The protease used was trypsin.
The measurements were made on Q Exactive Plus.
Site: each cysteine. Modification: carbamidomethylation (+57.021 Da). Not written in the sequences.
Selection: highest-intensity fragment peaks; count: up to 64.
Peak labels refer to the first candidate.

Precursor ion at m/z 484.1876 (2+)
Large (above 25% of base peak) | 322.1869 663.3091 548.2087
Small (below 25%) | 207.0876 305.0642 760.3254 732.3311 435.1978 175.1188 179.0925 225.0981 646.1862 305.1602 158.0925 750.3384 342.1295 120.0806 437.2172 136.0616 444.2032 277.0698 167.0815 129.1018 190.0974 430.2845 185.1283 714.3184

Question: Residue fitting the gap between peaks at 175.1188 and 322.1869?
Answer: A residue mass of 147.0684, that of phenylalanine (F), matches the observed gap of 147.0681.

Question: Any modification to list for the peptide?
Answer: The answer is yes: phosphorylation on S2.

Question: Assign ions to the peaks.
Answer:
175.1188: y1
322.1869: y2
437.2172: y3
663.3091: y5
305.0642: b2
646.1862: b5
158.0925: y1-NH3
305.1602: y2-NH3
732.3311: y6-H3PO4
207.0876: b2-H3PO4
548.2087: b5-H3PO4
277.0698: a2
435.1978: precursor-H3PO4++
342.1295: internal PED
120.0806: F immonium

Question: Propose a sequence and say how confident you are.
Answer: HS(ph)PEDFR
Estimated confidence: 99%

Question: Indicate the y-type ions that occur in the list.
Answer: y1, y2, y3 and y5.